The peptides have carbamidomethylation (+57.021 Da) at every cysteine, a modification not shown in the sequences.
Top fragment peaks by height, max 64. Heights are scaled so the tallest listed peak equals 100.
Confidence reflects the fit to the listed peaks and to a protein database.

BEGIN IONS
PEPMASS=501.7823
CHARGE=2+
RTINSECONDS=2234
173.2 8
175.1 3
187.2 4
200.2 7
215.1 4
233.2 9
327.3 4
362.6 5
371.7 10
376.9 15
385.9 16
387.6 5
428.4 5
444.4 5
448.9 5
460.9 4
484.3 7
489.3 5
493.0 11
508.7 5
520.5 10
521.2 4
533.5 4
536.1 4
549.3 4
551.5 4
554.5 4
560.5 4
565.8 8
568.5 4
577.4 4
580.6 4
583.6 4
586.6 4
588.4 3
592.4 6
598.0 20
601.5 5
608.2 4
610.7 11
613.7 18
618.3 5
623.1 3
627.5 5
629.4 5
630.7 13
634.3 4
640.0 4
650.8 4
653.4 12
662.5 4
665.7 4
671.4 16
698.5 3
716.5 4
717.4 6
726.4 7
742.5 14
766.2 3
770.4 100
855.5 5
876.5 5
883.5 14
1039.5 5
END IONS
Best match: TGRTGPTVIT
Est. probability: 0.90
Elemental formula: C42H75N13O15 | Calculated mass: 1001.5506 Da | Mass error: -0.5 ppm | Bonds covered: 3 of 9 | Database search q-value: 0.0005 | From protein: Phosphoglucomutase-1 isoform X2 (PGM1, A0A6J0URR4) | Location: 557-566 | Protein's organism: Pogona vitticeps | Residues whose order the peaks leave open: T1-T7
Peak identities:
215.1 → y2-H2O
233.2 → y2
376.9 → b8-H2O²⁺
385.9 → b8²⁺
493.0 → parent-H2O²⁺
653.4 → b7-H2O
671.4 → b7
742.5 → a8
770.4 → b8
883.5 → b9

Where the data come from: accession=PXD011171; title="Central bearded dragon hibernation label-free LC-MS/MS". Species sampled: Pogona vitticeps. The proteins were cleaved with trypsin. Spectra were acquired on Orbitrap Fusion Lumos. Fragments were measured at unit resolution, so match them within 0.5 m/z.